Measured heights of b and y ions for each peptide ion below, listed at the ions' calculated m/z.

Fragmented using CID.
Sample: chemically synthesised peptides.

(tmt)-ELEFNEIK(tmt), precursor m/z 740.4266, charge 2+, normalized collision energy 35
359.213	50	b1
376.276	68	y1
472.297	29	b2
489.360	68	y2
601.339	100	b3
618.402	27	y3
732.445	46	y4
748.408	15	b4
862.451	25	b5
879.514	77	y5
991.493	87	b6
1008.556	42	y6
1104.578	49	b7
1121.640	57	y7

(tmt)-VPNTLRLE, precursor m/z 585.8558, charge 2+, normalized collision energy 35
261.145	2	y2
329.239	37	b1
417.246	1	y3
426.291	1	b2
455.787	33	b6++
512.329	8	b7++
530.330	2	y4
540.334	4	b3
631.377	2	y5
641.382	9	b4
745.420	1	y6
754.466	6	b5
842.473	100	y7

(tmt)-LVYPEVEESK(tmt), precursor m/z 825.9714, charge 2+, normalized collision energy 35
343.254	32	b1
376.276	8	y1
442.323	45	b2
463.308	17	y2
475.256	1	y6++
523.782	1	y7++
592.350	17	y3
605.386	56	b3
702.439	2	b4
721.393	13	y4
820.461	2	y5
831.481	5	b5
930.550	7	b6
949.504	4	y6
1046.557	100	y7
1059.592	10	b7
1188.635	11	b8
1209.620	48	y8
1275.667	3	b9
1308.688	24	y9

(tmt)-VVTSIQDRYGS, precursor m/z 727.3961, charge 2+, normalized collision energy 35
326.135	2	y3
329.239	58	b1
428.307	40	b2
463.222	2	y8++
482.236	100	y4
529.355	27	b3
563.280	1	y10++
564.832	75	b8++
597.263	9	y5
616.387	42	b4
646.364	23	b9++
674.875	52	b10++
729.471	8	b5
838.405	15	y7
857.529	30	b6
925.437	32	y8
972.556	96	b7
1026.485	70	y9
1125.553	99	y10
1128.657	1	b8

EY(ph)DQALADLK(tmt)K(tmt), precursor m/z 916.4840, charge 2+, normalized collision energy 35
376.276	36	y1
488.106	2	b3
516.845	6	y5++
573.387	13	y6++
608.905	7	y7++
616.165	2	b4
672.934	100	y8++
687.202	5	b5
728.850	4	b10++
730.448	11	y9++
733.534	9	y2
800.286	7	b6
846.618	49	y3
851.963	8	y10++
871.323	10	b7
961.645	15	y4
986.350	9	b8
1032.682	12	y5
1099.434	2	b9
1145.766	4	y6
1216.803	1	y7
1456.692	9	b10

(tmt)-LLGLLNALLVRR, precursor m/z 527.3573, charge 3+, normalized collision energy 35
175.119	23	y1
272.190	6	y4++
328.732	9	y5++
331.220	3	y2
343.254	22	b1
364.250	30	y6++
421.272	12	y7++
430.288	15	y3
456.338	42	b2
477.814	12	y8++
513.360	34	b3
543.373	16	y4
562.867	6	y10++
619.409	28	y11++
626.444	69	b4
656.457	11	y5
703.476	100	b11++
727.494	8	y6
739.528	27	b5
841.537	3	y7
853.571	10	b6
924.608	16	b7
1037.692	5	b8
1150.776	2	b9
1249.844	2	b10

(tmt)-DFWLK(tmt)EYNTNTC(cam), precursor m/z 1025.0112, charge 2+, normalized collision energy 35
345.197	16	b1
492.266	11	b2
495.187	2	y4
609.230	1	y5
639.368	17	b6++
678.345	19	b3
720.900	21	b7++
772.293	3	y6
777.922	49	b8++
779.382	6	y10++
791.429	18	b4
828.445	28	b9++
885.467	100	b10++
901.336	3	y7
935.991	39	b11++
1148.687	19	b5
1258.594	22	y8
1277.729	21	b6
1371.678	11	y9
1440.793	12	b7
1554.836	9	b8
1557.757	8	y10
1655.883	3	b9
1704.825	12	y11
1769.926	3	b10

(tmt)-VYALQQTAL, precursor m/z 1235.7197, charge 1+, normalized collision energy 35
492.302	20	b2
563.339	37	b3
676.423	47	b4
804.482	68	b5
907.488	4	y8
932.540	91	b6
1033.588	95	b7
1104.625	100	b8

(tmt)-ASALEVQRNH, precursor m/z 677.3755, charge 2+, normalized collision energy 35
301.207	16	b1
388.239	11	b2
426.221	5	y3
459.276	16	b3
542.819	53	b8++
554.279	11	y4
572.361	26	b4
599.841	100	b9++
653.348	42	y5
701.403	47	b5
782.390	5	y6
800.472	21	b6
895.474	11	y7
928.530	11	b7
966.512	11	y8
1053.544	21	y9
1198.674	11	b9

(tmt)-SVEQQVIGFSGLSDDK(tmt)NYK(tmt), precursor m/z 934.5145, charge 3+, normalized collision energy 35
317.202	4	b1
376.276	36	y1
416.271	11	b2
505.824	100	y4++
539.339	9	y2
545.313	25	b3
620.851	6	y6++
653.382	11	y3
664.367	10	y7++
673.372	17	b4
720.909	9	y8++
749.419	19	y9++
792.935	29	y10++
801.430	44	b5
866.470	7	y11++
894.980	44	y12++
900.499	48	b6
951.522	35	y13++
1001.057	13	y14++
1010.640	12	y4
1013.583	31	b7
1065.086	12	y15++
1070.604	16	b8
1075.081	6	b16++
1125.667	11	y5
1129.115	12	y16++
1132.102	7	b17++
1193.636	17	y17++
1213.634	16	b18++
1217.673	10	b9
1240.694	7	y6
1243.171	7	y18++
1304.705	10	b10
1327.726	15	y7
1361.726	3	b11
1440.810	3	y8
1474.810	6	b12
1497.831	7	y9
1584.863	8	y10
1676.869	18	b14
1788.953	8	y12
1791.896	18	b15
1902.037	4	y13

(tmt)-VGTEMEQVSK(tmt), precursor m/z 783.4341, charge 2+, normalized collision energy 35
329.239	37	b1
376.276	67	y1
386.260	16	b2
463.308	100	y2
475.763	5	y6++
487.308	24	b3
540.284	8	y7++
562.376	58	y3
616.350	90	b4
619.318	10	y9++
690.435	52	y4
747.391	61	b5
819.477	34	y5
876.433	77	b6
950.518	68	y6
1004.492	48	b7
1079.560	24	y7
1103.560	37	b8
1180.608	15	y8
1190.592	26	b9
1237.630	86	y9

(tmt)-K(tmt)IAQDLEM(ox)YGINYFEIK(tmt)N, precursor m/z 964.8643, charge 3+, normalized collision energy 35
350.760	1	b2++
386.278	6	b3++
450.308	5	b4++
490.319	30	y2
507.821	100	b5++
564.363	16	b6++
587.428	10	b1
603.403	27	y3
628.884	77	b7++
700.512	6	b2
702.402	56	b8++
732.445	36	y4
745.398	4	y10++
771.549	9	b3
783.934	44	b9++
812.444	99	b10++
818.916	3	y11++
868.987	65	b11++
879.514	81	y5
883.437	1	y12++
899.608	48	b4
926.008	97	b12++
1007.540	100	b13++
1014.635	22	b5
1042.577	48	y6
1081.074	38	b14++
1127.719	13	b6
1145.595	65	b15++
1156.620	96	y7
1202.137	39	b16++
1256.761	25	b7
1269.704	14	y8
1326.725	40	y9
1403.797	10	b8
1489.789	12	y10
1566.860	5	b9
1623.882	4	b10
1636.824	4	y11
1736.966	4	b11
1765.867	1	y12
1878.951	5	y13